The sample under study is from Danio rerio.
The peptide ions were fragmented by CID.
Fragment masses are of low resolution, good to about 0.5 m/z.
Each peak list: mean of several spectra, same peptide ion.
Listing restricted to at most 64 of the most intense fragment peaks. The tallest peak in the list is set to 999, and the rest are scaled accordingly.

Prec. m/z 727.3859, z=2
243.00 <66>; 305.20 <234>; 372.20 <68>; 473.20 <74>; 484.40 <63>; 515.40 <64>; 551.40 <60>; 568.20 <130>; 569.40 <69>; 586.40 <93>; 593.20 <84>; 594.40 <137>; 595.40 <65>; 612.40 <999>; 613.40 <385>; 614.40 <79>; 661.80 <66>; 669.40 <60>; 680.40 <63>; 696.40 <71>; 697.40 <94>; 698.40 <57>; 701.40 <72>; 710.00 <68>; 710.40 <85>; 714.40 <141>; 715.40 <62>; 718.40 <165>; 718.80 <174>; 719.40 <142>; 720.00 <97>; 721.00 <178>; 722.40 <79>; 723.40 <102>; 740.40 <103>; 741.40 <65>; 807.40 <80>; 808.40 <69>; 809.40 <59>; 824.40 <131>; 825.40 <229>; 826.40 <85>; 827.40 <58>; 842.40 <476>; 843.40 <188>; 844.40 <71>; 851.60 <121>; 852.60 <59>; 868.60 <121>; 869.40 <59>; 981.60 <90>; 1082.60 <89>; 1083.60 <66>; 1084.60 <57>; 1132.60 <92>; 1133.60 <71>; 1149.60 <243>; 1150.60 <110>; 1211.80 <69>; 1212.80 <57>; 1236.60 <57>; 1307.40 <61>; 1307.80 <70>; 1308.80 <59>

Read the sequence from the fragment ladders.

The precursor is at m/z 727.3859, its charge is 2+, and its neutral mass is 1452.757 Da.

The y ladder begins at 19.018 (water plus a proton) and is read from the C-terminus:
y? 305.20: +286.18 = an unresolved gap
y? 515.40: +210.20 = possibly L/I + P
y? 612.40: +97.00 = P
y? 740.40: +128.00 = K/Q
y? 868.60: +128.20 = K/Q
y? 981.60: +113.00 = L/I
y? 1082.60: +101.00 = T
y? 1211.80: +129.20 = E
From the final y ion to the full peptide (MH+): 241.96 = possibly E + L/I, or K/Q + N

Beginning at a proton (1.007), read the b ions from the N-terminus:
b2 243.00: +241.99 = possibly E + L/I, or K/Q + N
b3 372.20: +129.20 = E
b4 473.20: +101.00 = T
b5 586.40: +113.20 = L/I
b6 714.40: +128.00 = K/Q
b7 842.40: +128.00 = K/Q
b? 1149.60: +307.20 = an unresolved gap
b? 1236.60: +87.00 = S
b? 1307.80: +71.20 = A
Step from the final b ion to the whole peptide (MH+ - H2O): 127.95 = K/Q

Reading, N- to C-terminus: [241.99 Da]ETL(K/Q)(K/Q)P[210.20 Da]SA(K/Q) (unresolved stretches are given as masses). L is written for L/I.

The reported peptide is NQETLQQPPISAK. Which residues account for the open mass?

NQ accounts for the 241.99 gap (calc. 242.102).
PI accounts for the 210.20 gap (calc. 210.137).
Peptide mass: 1452.757 Da (calculated).

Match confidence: confident, 99%
Marked peaks:
243.00 b2
305.20 y3
372.20 b3
473.20 b4
515.40 y5
568.20 b5-H2O
586.40 b5
594.40 y6-H2O
612.40 y6
613.40 y6 M+1
696.40 b6-H2O
697.40 b6-NH3
714.40 b6
715.40 b6 M+1
718.40 precursor-H2O^2+
722.40 y7-H2O
723.40 y7-NH3
740.40 y7
741.40 y7 M+1
824.40 b7-H2O
825.40 b7-NH3
826.40 b7-NH3 M+1
842.40 b7
843.40 b7 M+1
868.60 y8
869.40 y8 M+1
981.60 y9
1082.60 y10
1083.60 y10 M+1
1132.60 b10-NH3
1133.60 b10-NH3 M+1
1149.60 b10
1150.60 b10 M+1
1211.80 y11
1212.80 y11 M+1
1236.60 b11
1307.80 b12
1308.80 b12 M+1